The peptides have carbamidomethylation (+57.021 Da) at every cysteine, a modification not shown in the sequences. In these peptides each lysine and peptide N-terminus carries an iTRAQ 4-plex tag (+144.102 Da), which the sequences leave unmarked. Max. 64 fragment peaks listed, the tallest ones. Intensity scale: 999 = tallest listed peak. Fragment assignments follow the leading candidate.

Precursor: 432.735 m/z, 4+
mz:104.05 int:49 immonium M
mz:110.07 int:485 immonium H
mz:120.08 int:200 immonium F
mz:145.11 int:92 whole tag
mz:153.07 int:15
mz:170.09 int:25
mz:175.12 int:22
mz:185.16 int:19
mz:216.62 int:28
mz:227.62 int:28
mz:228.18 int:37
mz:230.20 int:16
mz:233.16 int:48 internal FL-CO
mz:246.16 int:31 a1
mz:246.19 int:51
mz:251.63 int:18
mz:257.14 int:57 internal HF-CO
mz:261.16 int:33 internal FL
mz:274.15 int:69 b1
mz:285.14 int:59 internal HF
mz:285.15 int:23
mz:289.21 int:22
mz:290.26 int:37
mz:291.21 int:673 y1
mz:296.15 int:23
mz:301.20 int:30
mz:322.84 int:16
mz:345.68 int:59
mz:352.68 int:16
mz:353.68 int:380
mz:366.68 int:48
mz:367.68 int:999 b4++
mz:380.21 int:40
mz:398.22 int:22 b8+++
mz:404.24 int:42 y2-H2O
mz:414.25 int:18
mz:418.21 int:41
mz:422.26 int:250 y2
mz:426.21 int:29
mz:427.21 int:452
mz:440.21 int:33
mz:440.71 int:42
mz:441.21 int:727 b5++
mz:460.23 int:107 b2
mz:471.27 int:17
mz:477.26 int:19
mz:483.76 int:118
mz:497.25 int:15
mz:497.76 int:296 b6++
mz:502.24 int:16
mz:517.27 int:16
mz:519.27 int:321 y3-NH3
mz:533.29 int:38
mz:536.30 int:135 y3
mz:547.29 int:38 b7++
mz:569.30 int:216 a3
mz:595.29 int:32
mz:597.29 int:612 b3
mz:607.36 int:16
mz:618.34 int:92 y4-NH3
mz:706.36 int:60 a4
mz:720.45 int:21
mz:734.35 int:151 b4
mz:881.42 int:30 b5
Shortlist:
#1 EWHHFLVVNMK 99%
PTMs: only the fixed ones; Calculated mass: 1726.9221 Da; Share of listed intensity explained: 76%; Bond coverage: 10 of 10

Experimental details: Sample source (organism): Mus musculus. Digestion of the proteins employed trypsin. Spectra were acquired on Q Exactive.